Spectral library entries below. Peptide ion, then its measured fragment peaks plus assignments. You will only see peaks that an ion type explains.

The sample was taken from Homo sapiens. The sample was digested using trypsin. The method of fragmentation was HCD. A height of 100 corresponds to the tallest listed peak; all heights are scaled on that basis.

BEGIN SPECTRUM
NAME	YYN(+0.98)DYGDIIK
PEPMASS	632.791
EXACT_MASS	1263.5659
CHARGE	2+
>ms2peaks
(129.1024;3) = y1-H2O, (130.0865;2) = y1-NH3, (136.0758;100) = immonium Y, (147.1129;4) = y1, (199.1805;2) = int II-CO, (227.1752;1) = int II, (260.1969;3) = y2, (299.1390;42) = a2,
(327.1340;4) = b2, (336.1190;2) = int DYG, (373.2816;3) = y3, (394.1258;2) = int YN(+0.98)D, (449.2040;1) = int YGDI, (488.3069;1) = y4, (545.3296;3) = y5, (708.3933;9) = y6,
(823.4188;4) = y7, (920.4310;1) = y8-H2O, (938.4462;36) = y8, (1101.5114;8) = y9
END SPECTRUM
ID confidence: secure

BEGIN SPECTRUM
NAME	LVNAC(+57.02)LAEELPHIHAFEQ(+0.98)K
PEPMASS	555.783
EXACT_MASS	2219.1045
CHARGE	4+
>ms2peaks
(147.1127;27) = y1, (158.0923;25) = int NA-CO, (173.0919;12) = int AE-CO, (185.1648;88) = a2, (186.0873;20) = int NA, (201.0871;29) = int AE, (213.1596;33) = b2, (231.0962;12) = int EE-CO,
(235.1191;43) = int PH, (246.1270;28) = int C(+57.02)L-CO, (251.1496;14) = int HI, (258.1444;26) = y2-H2O, (259.0916;26) = int EE, (274.1222;14) = int C(+57.02)L, (276.1549;30) = y2, (327.2030;24) = b3,
(330.1293;33) = int AEE, (345.1589;16) = int AC(+57.02)L, (346.1177;32) = int NAC(+57.02), (348.2024;13) = int LPH, (387.1868;12) = y3-H2O, (398.2402;24) = b4, (505.7567;37) = y8++, (552.2656;18) = y4,
(558.2704;39) = b5, (610.8264;29) = y10++, (623.3054;30) = y5, (666.3413;20) = y11-H2O++, (671.3571;17) = b6, (675.3475;24) = y11++, (730.8635;36) = y12-H2O++, (739.8683;44) = y12++,
(760.3624;72) = y6, (775.3868;79) = y13++, (831.9294;25) = y14++, (873.4456;47) = y7, (911.9435;12) = y15++, (912.4421;17) = y15++ iso1, (1010.5041;24) = y8, (1107.5597;100) = y9
END SPECTRUM
ID confidence: secure

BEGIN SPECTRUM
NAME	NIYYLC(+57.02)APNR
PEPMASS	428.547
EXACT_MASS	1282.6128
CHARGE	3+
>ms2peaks
(133.0436;41) = immonium C(cam), (136.0763;78) = immonium Y, (158.0929;8) = y1-NH3, (175.1196;61) = y1, (193.6118;23) = y3++, (200.1401;63) = a2, (212.1036;8) = int PN, (228.1352;43) = b2,
(272.1363;10) = y2-NH3, (289.1627;12) = y2, (299.1401;23) = int YY-CO, (327.1348;15) = int YY, (368.2029;5) = y3-H2O, (369.1868;17) = y3-NH3, (386.2160;100) = y3, (391.1987;44) = b3,
(440.2236;7) = y4-NH3, (457.2531;40) = y4, (617.2840;27) = y5, (730.3687;10) = y6
END SPECTRUM
ID confidence: secure

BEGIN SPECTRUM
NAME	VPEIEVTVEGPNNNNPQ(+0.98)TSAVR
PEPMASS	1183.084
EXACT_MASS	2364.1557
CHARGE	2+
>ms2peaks
(175.1183;13) = y1, (197.1281;5) = b2, (227.1023;20) = int PE, (243.1343;3) = int EI, (326.1704;21) = b3, (340.1865;21) = int PEI, (342.2032;3) = int IEV, (432.2565;6) = y4,
(439.2548;6) = b4, (469.2307;23) = int PEIE, (533.3073;7) = y5, (550.2899;4) = b5-H2O, (568.2964;50) = b5, (667.3659;26) = b6, (669.3483;15) = int PEIEVT, (750.4013;35) = b7-H2O,
(759.4035;24) = y7, (768.4113;21) = b7, (849.4686;19) = b8-H2O, (867.4905;7) = b8, (873.4384;4) = y8, (978.4973;7) = b9-H2O, (987.4758;12) = y9, (996.5191;16) = b9,
(1101.5216;5) = y10, (1174.5822;8) = precursor-NH3++, (1295.6105;5) = y12-NH3, (1312.6278;42) = y12, (1352.6407;6) = y13-NH3, (1369.6434;100) = y13, (1480.6958;14) = y14-H2O, (1481.6666;7) = y14-NH3,
(1498.6902;85) = y14, (1597.7642;28) = y15, (1698.8125;48) = y16, (1797.8611;17) = y17, (1926.9093;18) = y18
END SPECTRUM
ID confidence: probable

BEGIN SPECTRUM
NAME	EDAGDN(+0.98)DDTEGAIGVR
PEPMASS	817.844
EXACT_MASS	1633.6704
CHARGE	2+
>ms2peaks
(102.0555;19) = a1, (175.1196;44) = y1, (217.0816;10) = a2, (227.0666;23) = b2-H2O, (244.0912;20) = int DAG, (245.0775;68) = b2, (298.1046;38) = b3-H2O, (331.2071;100) = y3,
(355.1253;11) = b4-H2O, (444.2952;37) = y4, (470.1520;18) = b5-H2O, (572.3527;77) = y6, (701.3917;76) = y7, (802.4418;58) = y8, (917.4749;76) = y9, (1032.4885;21) = y10,
(1147.5256;96) = y11, (1262.5483;17) = y12, (1319.5691;50) = y13
END SPECTRUM
ID confidence: secure

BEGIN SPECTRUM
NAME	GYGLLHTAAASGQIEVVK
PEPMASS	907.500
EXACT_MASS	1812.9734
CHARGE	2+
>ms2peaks
(129.1026;10) = y1-H2O, (130.0865;10) = y1-NH3, (136.0759;11) = immonium Y, (147.1130;32) = y1, (239.1149;9) = int HT, (246.1818;36) = y2, (251.1499;11) = int LH, (278.1138;31) = b3,
(345.2499;9) = y3, (363.2012;14) = a4, (391.1986;33) = b4, (474.2907;10) = y4, (605.2993;8) = b13-H2O++, (613.3464;23) = a6, (614.3053;46) = b13++, (641.3369;52) = b6,
(646.8521;23) = y13-H2O++, (655.8541;58) = y13++, (670.8572;24) = b14++, (712.3983;25) = y14++, (724.3746;8) = b7-H2O, (735.3778;23) = b15++, (742.3865;37) = b7, (772.4531;13) = y7,
(795.4130;10) = b8-H2O, (797.4556;21) = y16++, (813.4291;31) = b8, (859.4891;12) = y8, (884.4680;35) = b9, (898.4980;52) = precursor-H2O++, (898.9891;73) = precursor-NH3++, (930.5257;33) = y9,
(955.5012;34) = b10, (1001.5709;56) = y10, (1042.5377;25) = b11, (1072.5946;77) = y11, (1173.6473;100) = y12, (1227.6069;41) = b13, (1310.7051;72) = y13, (1423.8021;13) = y14,
(1469.7379;25) = b15, (1568.8103;23) = b16
END SPECTRUM
ID confidence: probable